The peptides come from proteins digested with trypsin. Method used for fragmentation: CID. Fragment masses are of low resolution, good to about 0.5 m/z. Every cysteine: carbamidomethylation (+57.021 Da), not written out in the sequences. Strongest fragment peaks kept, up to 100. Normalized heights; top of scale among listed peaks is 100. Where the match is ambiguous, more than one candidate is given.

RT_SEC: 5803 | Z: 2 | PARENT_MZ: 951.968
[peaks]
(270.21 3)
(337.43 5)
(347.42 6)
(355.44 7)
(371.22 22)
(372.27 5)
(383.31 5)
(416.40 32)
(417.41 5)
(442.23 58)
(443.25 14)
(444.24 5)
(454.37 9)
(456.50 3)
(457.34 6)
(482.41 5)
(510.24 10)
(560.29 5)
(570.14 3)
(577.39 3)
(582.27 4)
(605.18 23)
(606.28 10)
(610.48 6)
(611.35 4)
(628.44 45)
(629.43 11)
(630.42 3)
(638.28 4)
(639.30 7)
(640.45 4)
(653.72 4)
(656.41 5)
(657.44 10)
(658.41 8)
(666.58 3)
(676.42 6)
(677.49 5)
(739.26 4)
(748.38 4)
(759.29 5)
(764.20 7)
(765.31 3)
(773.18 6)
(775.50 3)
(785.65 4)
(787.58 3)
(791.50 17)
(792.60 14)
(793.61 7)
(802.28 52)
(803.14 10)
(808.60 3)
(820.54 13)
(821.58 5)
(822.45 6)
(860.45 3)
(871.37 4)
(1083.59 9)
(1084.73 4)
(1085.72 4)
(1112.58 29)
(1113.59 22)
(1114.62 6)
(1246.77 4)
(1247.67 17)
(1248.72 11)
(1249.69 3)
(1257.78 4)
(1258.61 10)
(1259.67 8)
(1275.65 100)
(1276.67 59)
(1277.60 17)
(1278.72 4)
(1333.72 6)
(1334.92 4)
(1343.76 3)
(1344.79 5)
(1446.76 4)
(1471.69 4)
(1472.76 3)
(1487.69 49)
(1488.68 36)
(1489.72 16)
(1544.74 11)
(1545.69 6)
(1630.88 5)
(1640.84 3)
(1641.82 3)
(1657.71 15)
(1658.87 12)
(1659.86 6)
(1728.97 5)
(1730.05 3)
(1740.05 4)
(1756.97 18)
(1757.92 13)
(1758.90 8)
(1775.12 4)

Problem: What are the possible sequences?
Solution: NADRISYEYYPDGLVK (99%)

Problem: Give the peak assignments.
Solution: y4 (416.40); y4 13C (417.41); b4 (457.34); y6-H2O (610.48); y6 (628.44); b6-H2O (639.30); b6 (657.44); y7 (791.50); y13 2+ (802.28); b7 (820.54); b7 13C (821.58); y9 (1083.59); y9 13C (1084.73); b9 (1112.58); b9 13C (1113.59); y10 (1246.77); a10 (1247.67); b10-NH3 (1258.61); b10-NH3 13C (1259.67); b10 (1275.65); b10 13C (1276.67); y11 (1333.72); y12 (1446.76); b12 (1487.69); b12 13C (1488.68); b13 (1544.74); b13 13C (1545.69); b14-NH3 (1640.84); b14-NH3 13C (1641.82); b14 (1657.71); b14 13C (1658.87); b15 (1756.97); b15 13C (1757.92)

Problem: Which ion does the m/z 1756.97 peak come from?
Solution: Ion b15 is the peak at m/z 1756.97: the first 15 residues (NADRISYEYYPDGLV), charge 1+.